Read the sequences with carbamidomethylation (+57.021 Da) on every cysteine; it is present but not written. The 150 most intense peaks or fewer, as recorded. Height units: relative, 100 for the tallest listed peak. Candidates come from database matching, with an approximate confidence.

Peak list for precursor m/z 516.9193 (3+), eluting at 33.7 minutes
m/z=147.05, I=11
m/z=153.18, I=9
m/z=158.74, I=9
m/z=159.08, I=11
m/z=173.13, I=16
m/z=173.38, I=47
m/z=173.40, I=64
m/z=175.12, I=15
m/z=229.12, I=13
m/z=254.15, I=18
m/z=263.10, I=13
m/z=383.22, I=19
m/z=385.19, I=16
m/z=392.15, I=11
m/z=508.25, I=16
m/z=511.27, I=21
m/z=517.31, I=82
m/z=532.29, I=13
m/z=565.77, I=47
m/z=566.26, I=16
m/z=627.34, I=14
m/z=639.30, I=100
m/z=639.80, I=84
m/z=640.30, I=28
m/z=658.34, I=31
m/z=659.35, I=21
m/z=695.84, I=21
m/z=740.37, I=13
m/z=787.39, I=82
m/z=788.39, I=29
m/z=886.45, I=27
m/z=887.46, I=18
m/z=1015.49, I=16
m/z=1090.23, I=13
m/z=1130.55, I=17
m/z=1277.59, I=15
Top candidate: ASIFDEVEFQAHR
Reliability: 99%
Close rivals: -
Chemical formula: C69H101N19O22
Bond coverage: 10 of 12
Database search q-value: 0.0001
Protein's organism: Ferrimicrobium acidiphilum
Precursor neutral mass: 1547.736 Da
Interpreted peaks: 159.08 is b2, 175.12 is y1, 229.12 is EV internal, 254.15 is b3-H2O, 263.10 is FD internal, 383.22 is y3, 385.19 is y6-H2O²⁺, 392.15 is FDE internal, 508.25 is y8²⁺, 511.27 is y4, 565.77 is y9²⁺, 566.26 is y9²⁺ isotope, 639.30 is y10²⁺, 639.80 is y10²⁺ isotope, 640.30 is y10²⁺ 2nd isotope, 658.34 is y5, 659.35 is y5 isotope, 695.84 is y11²⁺, 787.39 is y6, 788.39 is y6 isotope, 886.45 is y7, 887.46 is y7 isotope, 1015.49 is y8, 1277.59 is y10

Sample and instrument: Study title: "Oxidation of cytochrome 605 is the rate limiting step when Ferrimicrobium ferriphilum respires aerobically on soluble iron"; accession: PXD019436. Organism of origin: Ferrimicrobium acidiphilum DSM 19497. Protein cleavage by trypsin. Setup: Orbitrap Fusion, HCD.